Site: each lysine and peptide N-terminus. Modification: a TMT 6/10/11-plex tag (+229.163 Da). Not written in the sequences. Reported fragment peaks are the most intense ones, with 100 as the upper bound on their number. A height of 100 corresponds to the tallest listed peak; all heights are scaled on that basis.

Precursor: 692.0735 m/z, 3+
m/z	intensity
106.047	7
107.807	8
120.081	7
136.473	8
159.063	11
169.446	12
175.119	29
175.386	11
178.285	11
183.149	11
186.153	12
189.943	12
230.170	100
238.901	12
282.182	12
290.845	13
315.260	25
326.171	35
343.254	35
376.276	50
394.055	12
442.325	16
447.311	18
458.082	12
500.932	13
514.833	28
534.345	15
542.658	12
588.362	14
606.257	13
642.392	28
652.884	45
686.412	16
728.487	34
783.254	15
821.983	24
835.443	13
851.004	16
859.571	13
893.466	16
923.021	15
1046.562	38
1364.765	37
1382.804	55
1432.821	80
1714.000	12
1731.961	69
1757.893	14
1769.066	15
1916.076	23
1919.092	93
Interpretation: LVGGKDFEQPLAVSR (0.99)
Monoisotopic mass: 2073.1988 Da
Share of listed intensity explained: 45%
Backbone bonds with an ion: 9 of 14
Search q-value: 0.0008
What each peak is: 120.081 (Imm-F); 175.119 (y1); 230.170 (whole tag); 282.182 (int(PLA)); 315.260 (a1); 343.254 (b1); 442.325 (b2); 514.833 (b6²⁺); 588.362 (b7²⁺); 642.392 (y6); 652.884 (b8²⁺); 821.983 (b11²⁺); 1046.562 (y9); 1432.821 (b9); 1714.000 (b12); 1731.961 (y14)

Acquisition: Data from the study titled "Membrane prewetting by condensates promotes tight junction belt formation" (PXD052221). The sample analysed here came from Canis lupus familiaris. Sample conditions: strain: MDCK-II. Protein digestion was performed with trypsin. Analysis was carried out on Orbitrap Fusion Lumos.